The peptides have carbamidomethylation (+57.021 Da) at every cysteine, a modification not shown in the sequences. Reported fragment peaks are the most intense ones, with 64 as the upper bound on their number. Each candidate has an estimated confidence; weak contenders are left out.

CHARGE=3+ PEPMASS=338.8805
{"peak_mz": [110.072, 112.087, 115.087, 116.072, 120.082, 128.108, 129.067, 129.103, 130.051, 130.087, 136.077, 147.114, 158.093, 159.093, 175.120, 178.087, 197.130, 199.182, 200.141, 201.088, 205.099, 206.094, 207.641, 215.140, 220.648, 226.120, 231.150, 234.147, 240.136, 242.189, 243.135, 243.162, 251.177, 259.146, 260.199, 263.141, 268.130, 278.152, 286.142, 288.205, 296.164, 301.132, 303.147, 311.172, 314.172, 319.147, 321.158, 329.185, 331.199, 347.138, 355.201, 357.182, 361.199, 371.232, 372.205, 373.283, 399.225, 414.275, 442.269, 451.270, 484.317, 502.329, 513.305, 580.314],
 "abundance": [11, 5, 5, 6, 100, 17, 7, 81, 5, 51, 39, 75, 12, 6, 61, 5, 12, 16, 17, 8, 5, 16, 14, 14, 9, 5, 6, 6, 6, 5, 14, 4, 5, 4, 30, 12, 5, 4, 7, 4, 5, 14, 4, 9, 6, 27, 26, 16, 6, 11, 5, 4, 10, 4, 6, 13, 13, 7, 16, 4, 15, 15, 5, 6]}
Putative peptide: AKELAELIK
Conf.: high, 99%
Calculated mass: 1013.6121 Da; Share of listed intensity explained: 38%; Cleavages seen: 7 of 8; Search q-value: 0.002; Protein: PCI domain-containing protein (101735320, A0A8R2G7Z2); Precursor neutral mass: 1013.620 Da; Residues whose order the peaks leave open: A1-K2
Peak annotations: y1-18 = 129.10; y1-17 = 130.09; y1 = 147.11; b2 = 200.14; y2-18 = 242.19; y2 = 260.20; int. ELA-18 = 296.16; b3-18 = 311.17; int. ELA = 314.17; b3 = 329.19; int. KEL = 371.23; y3 = 373.28; a4 = 414.28; b4 = 442.27; y4-18 = 484.32; y4 = 502.33; b5 = 513.31

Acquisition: organism=Bombyx mori. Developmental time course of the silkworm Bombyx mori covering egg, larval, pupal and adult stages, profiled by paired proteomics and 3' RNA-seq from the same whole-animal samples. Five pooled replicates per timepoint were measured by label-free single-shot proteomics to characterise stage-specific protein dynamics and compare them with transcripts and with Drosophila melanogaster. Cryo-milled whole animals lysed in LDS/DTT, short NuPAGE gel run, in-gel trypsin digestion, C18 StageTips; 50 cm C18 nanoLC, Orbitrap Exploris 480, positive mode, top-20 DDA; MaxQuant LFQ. Sample conditions: material: whole animal; time: egg, freshly laid (white); stage: egg. The digestion used trypsin. MS2 spectra: HCD, acquired on Orbitrap Exploris 480.